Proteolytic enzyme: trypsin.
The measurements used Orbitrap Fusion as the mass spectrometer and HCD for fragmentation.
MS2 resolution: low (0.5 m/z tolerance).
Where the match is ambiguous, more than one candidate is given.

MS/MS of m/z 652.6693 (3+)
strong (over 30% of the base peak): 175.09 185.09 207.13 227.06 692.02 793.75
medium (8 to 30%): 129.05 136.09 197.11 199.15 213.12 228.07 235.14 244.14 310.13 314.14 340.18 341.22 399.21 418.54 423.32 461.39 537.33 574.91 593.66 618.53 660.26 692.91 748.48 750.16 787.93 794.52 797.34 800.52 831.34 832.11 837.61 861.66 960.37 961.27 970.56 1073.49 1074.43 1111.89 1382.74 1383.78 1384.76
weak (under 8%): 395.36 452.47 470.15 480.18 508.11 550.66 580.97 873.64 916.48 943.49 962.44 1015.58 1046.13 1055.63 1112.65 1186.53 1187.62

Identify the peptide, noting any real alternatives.
FSPEIPVLLYHGNAQDR
Match confidence: confident

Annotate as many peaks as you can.
ion	m/z
y12^2	692.02
y1	175.09
a2	207.13
y7	797.34
y13^2	748.48
y15^3	574.91
y6	660.26
y10^2	593.66
y8	960.37
b2	235.14
Imm-Y	136.09
y7^2	399.21
y12 M+1	1383.78
y15^2	861.66
y12	1382.74
y9	1073.49
y9^2	537.33
y9 M+1	1074.43
b3-H2O	314.14
y10	1186.53
y10 M+1	1187.62

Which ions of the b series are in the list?
b2.

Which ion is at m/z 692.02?
You are looking at y12^2 at m/z 692.02, which corresponds to the last 12 residues (PVLLYHGNAQDR), charge 2+.

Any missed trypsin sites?
No, none.

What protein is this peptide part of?
Proliferation-associated SNF2-like protein (XELAEV_18034801mg, A0A974HBG5), residues 291 to 307; the same sequence is also encoded elsewhere (other genes: 1).